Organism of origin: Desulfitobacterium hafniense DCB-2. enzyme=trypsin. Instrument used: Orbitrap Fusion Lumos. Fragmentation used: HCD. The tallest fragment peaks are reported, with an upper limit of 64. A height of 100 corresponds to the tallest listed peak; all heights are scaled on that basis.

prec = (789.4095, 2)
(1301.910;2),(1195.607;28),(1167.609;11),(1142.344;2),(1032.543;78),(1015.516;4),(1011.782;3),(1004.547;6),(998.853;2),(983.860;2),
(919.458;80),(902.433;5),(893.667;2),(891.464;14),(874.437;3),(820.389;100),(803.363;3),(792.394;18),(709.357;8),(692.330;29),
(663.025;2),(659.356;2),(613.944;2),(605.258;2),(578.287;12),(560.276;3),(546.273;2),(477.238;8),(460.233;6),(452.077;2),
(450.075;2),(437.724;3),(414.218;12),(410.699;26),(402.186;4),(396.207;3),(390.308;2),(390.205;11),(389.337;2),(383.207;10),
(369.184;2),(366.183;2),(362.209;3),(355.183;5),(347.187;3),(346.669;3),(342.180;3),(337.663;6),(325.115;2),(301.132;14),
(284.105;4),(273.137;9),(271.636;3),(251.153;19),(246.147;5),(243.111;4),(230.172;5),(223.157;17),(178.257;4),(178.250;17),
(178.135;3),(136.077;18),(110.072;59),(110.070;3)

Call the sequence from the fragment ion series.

The precursor is at m/z 789.4095, its charge is 2+, and its neutral mass is 1576.804 Da.

Series: y; read from: C-terminus; start: water plus a proton (19.018):
y2 246.147: +227.129 = a gap (could be A + R, or L/I + N, or Q + V, in either order)
y3 383.207: +137.060 = H
y4 546.273: +163.066 = Y
y5 659.356: +113.083 = L/I
Difference between MH+ and the last y ion: 918.46 = an unread stretch

b series read N-terminus first; origin at a proton (1.007):
b1 390.205: +389.198 = C(+57.02) with the terminal +229.16
b2 477.238: +87.033 = S
b3 578.287: +101.049 = T
b4 692.330: +114.043 = N
b5 820.389: +128.059 = Q
b6 919.458: +99.069 = V
b7 1032.543: +113.085 = L/I
b8 1195.607: +163.064 = Y
From the end of the b ladder to the whole peptide (MH+, less water): 364.19 = an unread stretch

Reading, N- to C-terminus: (tmt)-C(cam)STNQVLYH<227.129> (unresolved stretches are given as masses). L is written for L/I.

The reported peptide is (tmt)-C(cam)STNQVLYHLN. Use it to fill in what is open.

227.129 = LN (calculated 227.127)
The whole peptide comes to 1576.787 Da, against 1576.804 measured.

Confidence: 0.99
Fragment matches: 246.147 (y2+), 383.207 (y3+), 546.273 (y4+), 659.356 (y5+), 390.205 (b1+), 477.238 (b2+), 578.287 (b3+), 692.330 (b4+), 820.389 (b5+), 919.458 (b6+), 1032.543 (b7+), 1195.607 (b8+), 366.183 (y3-NH3+), 560.276 (b3-H2O+), 803.363 (b5-NH3+), 902.433 (b6-NH3+), 1015.516 (b7-NH3+), 362.209 (a1+), 792.394 (a5+), 891.464 (a6+), 1004.547 (a7+), 1167.609 (a8+), 223.157 (HL-CO internal), 243.111 (NQ internal), 251.153 (HL internal), 273.137 (YH-CO internal), 301.132 (YH internal), 342.180 (NQV internal), 414.218 (LYH internal), 110.072 (H immonium), 136.077 (Y immonium), 230.172 (intact tag)